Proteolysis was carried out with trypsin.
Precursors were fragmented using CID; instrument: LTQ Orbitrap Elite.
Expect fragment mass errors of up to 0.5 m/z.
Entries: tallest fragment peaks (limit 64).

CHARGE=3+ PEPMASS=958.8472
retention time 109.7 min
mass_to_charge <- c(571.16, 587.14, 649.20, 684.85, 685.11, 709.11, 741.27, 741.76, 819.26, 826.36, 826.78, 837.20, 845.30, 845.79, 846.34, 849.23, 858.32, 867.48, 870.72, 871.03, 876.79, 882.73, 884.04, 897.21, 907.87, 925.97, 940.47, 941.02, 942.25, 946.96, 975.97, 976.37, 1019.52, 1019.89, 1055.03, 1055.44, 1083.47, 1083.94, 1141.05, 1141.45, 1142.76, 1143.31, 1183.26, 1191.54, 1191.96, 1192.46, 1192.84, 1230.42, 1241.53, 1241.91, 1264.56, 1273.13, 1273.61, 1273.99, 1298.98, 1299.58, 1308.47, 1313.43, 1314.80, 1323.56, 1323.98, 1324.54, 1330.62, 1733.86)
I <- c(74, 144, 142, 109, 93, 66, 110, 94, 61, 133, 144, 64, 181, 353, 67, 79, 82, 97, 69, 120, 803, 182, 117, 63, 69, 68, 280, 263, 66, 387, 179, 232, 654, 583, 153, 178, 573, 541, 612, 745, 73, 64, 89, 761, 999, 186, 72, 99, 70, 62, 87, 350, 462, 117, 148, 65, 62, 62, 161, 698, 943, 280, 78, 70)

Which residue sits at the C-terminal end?
Residue: lysine (K).

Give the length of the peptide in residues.
It has 27 residues.

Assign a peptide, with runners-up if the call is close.
VETYTDGASALDGLLARPPQLAIFDIK
Chance of being right: 99%

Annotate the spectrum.
ion	m/z
y12++	684.85
b6	709.11
y13++	741.27
y15++	826.78
b8	837.20
y24+++	849.23
b17++	867.48
y16++	884.04
y26+++	925.97
y17++	940.47
y18++	976.37
y19++	1019.52
y20++	1055.44
y21++	1083.47
y22++	1141.05
y23++	1191.96
y24++	1273.61
b25++	1308.47
y25-H2O++	1314.80
y25++	1323.98
b17	1733.86